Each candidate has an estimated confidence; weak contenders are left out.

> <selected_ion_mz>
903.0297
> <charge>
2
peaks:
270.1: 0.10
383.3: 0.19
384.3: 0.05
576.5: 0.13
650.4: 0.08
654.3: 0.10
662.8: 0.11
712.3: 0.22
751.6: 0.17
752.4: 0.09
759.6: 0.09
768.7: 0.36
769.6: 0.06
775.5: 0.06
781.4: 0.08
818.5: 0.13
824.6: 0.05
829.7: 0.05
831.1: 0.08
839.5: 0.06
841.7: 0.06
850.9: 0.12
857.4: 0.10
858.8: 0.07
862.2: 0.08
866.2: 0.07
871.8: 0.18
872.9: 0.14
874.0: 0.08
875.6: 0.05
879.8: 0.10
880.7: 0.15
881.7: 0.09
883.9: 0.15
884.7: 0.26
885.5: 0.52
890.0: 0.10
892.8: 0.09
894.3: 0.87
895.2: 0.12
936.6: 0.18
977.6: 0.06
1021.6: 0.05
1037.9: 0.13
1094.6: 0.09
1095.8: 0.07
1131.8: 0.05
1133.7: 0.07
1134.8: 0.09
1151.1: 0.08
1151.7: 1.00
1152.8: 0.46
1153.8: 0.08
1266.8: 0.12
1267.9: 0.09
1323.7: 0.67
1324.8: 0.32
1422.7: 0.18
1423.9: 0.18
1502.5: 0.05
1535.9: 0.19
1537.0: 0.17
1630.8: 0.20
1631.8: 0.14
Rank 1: [Carbamidomethyl]-LVLVGDGGTGKTTFVKR (65%)
Neutral mass: 1804.045 Da
Assigned peaks: 650.4 [y5]; 751.6 [y6]; 879.8 [y7]; 936.6 [y8]; 1037.9 [y9]; 1094.6 [y10]; 1151.7 [y11]; 576.5 [y11++]; 1266.8 [y12]; 1323.7 [y13]; 1422.7 [y14]; 712.3 [y14++]; 1535.9 [y15]; 768.7 [y15++]; 270.1 [b2]; 383.3 [b3]; 654.3 [b6]; 1630.8 [b16]; 1133.7 [y11-H2O]; 759.6 [y15-H2O++]; 841.7 [a9]; 894.3 [parent-H2O++]; 752.4 [y6 isotope]; 1152.8 [y11 isotope]; 1267.9 [y12 isotope]; 1324.8 [y13 isotope]; 1423.9 [y14 isotope]; 1537.0 [y15 isotope]; 1631.8 [b16 isotope]

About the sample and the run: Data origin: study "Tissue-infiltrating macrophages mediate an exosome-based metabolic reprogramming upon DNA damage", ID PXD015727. The sample was obtained from Mus musculus. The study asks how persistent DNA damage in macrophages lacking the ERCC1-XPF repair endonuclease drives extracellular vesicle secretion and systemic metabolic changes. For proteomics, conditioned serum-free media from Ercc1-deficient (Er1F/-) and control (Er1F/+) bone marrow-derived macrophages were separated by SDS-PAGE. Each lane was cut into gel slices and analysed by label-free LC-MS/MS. Experimental condition: run type: fraction series; material: bone marrow-derived macrophage conditioned medium; medium: serum-free medium; time: 24 hours culture; extract: SDS-PAGE gel slices, in-gel trypsin digest. Proteolysis: trypsin. Instrument | LTQ Orbitrap. The fragment scans are low resolution (about ±0.5 m/z).